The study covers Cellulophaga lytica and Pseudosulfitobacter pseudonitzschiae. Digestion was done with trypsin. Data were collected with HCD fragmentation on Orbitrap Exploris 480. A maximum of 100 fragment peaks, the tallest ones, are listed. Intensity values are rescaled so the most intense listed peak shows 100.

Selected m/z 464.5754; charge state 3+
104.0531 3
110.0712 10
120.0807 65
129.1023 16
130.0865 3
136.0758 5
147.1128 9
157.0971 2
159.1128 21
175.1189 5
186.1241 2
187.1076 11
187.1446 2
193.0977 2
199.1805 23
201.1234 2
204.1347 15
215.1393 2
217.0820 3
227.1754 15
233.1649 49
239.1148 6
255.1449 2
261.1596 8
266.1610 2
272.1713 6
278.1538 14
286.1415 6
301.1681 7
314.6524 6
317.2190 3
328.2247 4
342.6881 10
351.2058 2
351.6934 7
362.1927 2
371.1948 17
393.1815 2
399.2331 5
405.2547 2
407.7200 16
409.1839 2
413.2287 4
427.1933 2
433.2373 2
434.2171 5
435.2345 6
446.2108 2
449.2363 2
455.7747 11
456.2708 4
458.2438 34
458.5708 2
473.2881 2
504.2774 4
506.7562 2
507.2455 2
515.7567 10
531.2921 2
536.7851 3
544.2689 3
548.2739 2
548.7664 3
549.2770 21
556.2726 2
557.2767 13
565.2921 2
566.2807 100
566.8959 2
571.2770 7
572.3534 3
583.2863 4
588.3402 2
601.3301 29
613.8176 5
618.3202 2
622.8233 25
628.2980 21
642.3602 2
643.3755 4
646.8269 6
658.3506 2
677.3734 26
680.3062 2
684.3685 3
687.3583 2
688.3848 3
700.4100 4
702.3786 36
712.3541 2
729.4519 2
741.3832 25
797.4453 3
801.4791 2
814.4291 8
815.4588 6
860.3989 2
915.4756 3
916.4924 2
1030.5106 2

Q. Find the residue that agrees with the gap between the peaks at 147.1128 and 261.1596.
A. With a residue mass of 114.0429, asparagine (N) matches the gap of 114.0468.

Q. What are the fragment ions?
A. 147.1128 [y1 +K], 261.1596 [y2 +N], 433.2373 [y4 +AT], 643.3755 [y6 +PI], 536.7851 [y10 2+], 618.3202 [y11 2+ +Y], 646.8269 [y12 2+ +G], 157.0971 [b2 +VG], 1030.5106 [b10], 515.7567 [b10 2+], 566.2807 [b11 2+ +T], 130.0865 [y1-NH3], 435.2345 [y8-NH3 2+], 506.7562 [b10-H2O 2+], 507.2455 [b10-NH3 2+], 557.2767 [b11-H2O 2+], 129.1023 [a2], 458.5708 [p-H2O 3+], 136.0758 [Imm-Y]

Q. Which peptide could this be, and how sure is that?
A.
1) VGYGEDKPIATNK 0.90